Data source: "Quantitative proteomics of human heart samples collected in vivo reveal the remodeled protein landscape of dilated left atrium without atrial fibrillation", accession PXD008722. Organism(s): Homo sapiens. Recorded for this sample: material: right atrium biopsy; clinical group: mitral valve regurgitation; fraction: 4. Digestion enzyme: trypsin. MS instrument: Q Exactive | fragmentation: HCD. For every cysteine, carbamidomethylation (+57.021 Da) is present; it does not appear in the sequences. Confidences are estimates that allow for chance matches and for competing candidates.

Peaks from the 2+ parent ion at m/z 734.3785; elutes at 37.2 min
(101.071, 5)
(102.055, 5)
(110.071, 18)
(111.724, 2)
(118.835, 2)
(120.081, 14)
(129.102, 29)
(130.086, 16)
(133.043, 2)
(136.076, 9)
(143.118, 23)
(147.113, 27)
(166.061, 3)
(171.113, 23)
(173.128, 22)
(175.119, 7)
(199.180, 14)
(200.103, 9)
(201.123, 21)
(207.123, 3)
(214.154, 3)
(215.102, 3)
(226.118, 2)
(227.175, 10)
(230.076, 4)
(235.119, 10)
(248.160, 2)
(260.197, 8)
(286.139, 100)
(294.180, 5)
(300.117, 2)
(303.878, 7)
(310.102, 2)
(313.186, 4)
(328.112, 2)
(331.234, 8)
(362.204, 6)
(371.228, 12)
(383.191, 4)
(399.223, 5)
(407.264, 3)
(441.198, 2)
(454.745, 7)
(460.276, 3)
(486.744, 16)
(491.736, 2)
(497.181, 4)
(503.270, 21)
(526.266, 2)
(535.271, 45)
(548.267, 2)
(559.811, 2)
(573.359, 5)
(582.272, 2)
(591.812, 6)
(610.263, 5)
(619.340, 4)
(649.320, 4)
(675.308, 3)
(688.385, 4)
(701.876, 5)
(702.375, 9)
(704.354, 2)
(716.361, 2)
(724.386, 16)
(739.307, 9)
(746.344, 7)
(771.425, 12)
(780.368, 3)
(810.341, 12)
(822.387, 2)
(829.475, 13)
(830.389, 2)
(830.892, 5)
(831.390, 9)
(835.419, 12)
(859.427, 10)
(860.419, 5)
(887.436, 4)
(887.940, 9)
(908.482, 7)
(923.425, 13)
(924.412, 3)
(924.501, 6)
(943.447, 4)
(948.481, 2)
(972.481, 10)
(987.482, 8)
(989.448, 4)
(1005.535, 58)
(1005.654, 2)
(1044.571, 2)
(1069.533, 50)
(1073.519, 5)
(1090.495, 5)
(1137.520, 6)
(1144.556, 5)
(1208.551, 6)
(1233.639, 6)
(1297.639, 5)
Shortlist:
* AVDIPHM(ox)DIEALK (firm)
Mods: oxidation on M7
Chemical formula: C64H106N16O21S
Precursor mass error: -1.0 ppm
Share of listed intensity explained: 65%
Backbone bonds with an ion: 11 of 12
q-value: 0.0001
Taxon: Homo sapiens
Neutral mass: 1466.742 Da
Identified fragments: [(147.113, "y1+"), (260.197, "y2+"), (331.234, "y3+"), (460.276, "y4+"), (573.359, "y5+"), (688.385, "y6+"), (835.419, "y7+"), (972.481, "y8+"), (486.744, "y8++"), (1069.533, "y9+"), (535.271, "y9++"), (591.812, "y10++"), (1297.639, "y11+"), (649.320, "y11++"), (171.113, "b2+"), (286.139, "b3+"), (399.223, "b4+"), (780.368, "b7+"), (1137.520, "b10+"), (1208.551, "b11+"), (129.102, "y1-H2O+"), (130.086, "y1-NH3+"), (771.425, "y7-CH4SO+"), (908.482, "y8-CH4SO+"), (454.745, "y8-CH4SO++"), (1005.535, "y9-CH4SO+"), (503.270, "y9-CH4SO++"), (526.266, "y9-H2O++"), (559.811, "y10-CH4SO++"), (1233.639, "y11-CH4SO+"), (1073.519, "b10-CH4SO+"), (1144.556, "b11-CH4SO+"), (143.118, "a2+"), (371.228, "a4+"), (702.375, "precursor-CH4SO++"), (207.123, "int PH-CO"), (215.102, "int VD"), (235.119, "int PH"), (497.181, "int PHM(ox)D"), (610.263, "int PHM(ox)DI"), (739.307, "int PHM(ox)DIE"), (102.055, "immonium E"), (110.071, "immonium H")]